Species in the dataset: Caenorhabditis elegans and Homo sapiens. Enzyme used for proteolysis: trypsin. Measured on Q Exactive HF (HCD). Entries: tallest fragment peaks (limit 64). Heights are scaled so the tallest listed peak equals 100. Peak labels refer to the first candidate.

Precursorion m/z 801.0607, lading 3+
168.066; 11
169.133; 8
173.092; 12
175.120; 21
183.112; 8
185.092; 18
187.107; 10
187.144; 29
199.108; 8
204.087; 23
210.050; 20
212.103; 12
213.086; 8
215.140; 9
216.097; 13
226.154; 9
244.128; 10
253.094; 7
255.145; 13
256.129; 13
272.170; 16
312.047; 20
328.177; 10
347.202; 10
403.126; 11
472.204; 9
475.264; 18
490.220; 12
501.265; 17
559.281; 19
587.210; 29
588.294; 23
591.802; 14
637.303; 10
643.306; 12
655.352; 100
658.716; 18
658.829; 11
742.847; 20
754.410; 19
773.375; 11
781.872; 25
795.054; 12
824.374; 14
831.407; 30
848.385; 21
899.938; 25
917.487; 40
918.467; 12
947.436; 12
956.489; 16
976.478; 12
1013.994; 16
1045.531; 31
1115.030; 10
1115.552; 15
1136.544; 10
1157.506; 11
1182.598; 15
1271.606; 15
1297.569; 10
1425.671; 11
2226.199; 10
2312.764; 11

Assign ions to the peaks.
y1 = 175.120 | y2 = 272.170 | y6 = 655.352 | y6++ = 328.177 | y7 = 754.410 | y8 = 917.487 | y9 = 1045.531 | y10 = 1182.598 | y10++ = 591.802 | y12 = 1425.671 | y13++ = 781.872 | y14++ = 831.407 | y15++ = 899.938 | y16++ = 956.489 | y17++ = 1013.994 | y19++ = 1115.030 | b2 = 173.092 | b5 = 490.220 | b9 = 976.478 | b13++ = 742.847 | b14++ = 824.374 | y2-NH3 = 255.145 | y13-NH3++ = 773.375 | b3-H2O = 256.129 | b5-H2O = 472.204 | prec-H2O+++ = 795.054 | int(SP) = 185.092 | int(DH) = 253.094

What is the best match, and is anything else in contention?
1. ATTTDIHVHQDHQYVPQASPR 99%